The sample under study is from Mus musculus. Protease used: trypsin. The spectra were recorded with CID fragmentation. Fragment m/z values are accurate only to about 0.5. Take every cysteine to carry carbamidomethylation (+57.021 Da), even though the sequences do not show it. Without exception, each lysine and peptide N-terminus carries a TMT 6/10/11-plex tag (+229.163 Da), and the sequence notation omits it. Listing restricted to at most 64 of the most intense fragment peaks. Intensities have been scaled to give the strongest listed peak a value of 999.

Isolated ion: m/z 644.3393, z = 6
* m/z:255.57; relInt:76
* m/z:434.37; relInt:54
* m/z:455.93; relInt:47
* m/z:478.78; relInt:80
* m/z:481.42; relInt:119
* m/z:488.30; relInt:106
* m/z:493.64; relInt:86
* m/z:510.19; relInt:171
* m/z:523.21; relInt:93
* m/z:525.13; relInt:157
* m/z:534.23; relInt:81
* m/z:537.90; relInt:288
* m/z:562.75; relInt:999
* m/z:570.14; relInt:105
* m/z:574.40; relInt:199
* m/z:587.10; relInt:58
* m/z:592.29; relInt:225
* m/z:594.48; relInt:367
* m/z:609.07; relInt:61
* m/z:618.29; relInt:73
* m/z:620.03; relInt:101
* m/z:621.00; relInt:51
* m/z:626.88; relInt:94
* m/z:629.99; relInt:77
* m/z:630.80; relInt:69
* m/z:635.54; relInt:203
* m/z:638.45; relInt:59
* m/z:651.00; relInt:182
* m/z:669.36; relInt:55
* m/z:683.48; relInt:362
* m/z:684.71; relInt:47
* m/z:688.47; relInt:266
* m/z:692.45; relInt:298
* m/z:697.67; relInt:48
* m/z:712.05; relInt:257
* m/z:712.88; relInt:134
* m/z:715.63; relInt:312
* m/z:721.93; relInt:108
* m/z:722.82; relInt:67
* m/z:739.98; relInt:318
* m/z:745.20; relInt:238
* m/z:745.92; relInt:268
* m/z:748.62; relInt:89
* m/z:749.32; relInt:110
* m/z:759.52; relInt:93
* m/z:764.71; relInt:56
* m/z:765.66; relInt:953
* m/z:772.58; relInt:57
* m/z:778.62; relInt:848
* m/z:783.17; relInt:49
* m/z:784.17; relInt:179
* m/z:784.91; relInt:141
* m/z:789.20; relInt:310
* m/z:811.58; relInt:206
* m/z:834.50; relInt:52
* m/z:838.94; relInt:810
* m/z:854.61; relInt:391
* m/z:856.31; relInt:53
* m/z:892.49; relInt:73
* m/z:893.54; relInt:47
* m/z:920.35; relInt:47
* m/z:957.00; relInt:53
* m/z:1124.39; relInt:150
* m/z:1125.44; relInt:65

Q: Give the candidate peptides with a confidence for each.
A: TTANNDHTVLSLACAGGHLAVVELLLAHGADPTHR [high, 98%]

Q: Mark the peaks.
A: 255.57 y4^2 | 481.42 y9^2 | 510.19 y4 | 537.90 y10^2 | 592.29 b9^2 | 594.48 y11^2 | 651.00 y12^2 | 688.47 y20^3 | 692.45 b11^2 | 715.63 y13^2 | 721.93 b19^3 | 765.66 y22^3 | 778.62 b21^3 | 784.91 b13^2 | 789.20 y23^3 | 811.58 b22^3 | 854.61 b23^3 | 957.00 b17^2

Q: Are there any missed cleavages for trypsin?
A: No missed cleavages.

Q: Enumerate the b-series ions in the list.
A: b9, b11, b13, b17, b19, b21, b22 and b23.

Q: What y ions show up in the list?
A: y4, y9, y10, y11, y12, y13, y20, y22 and y23.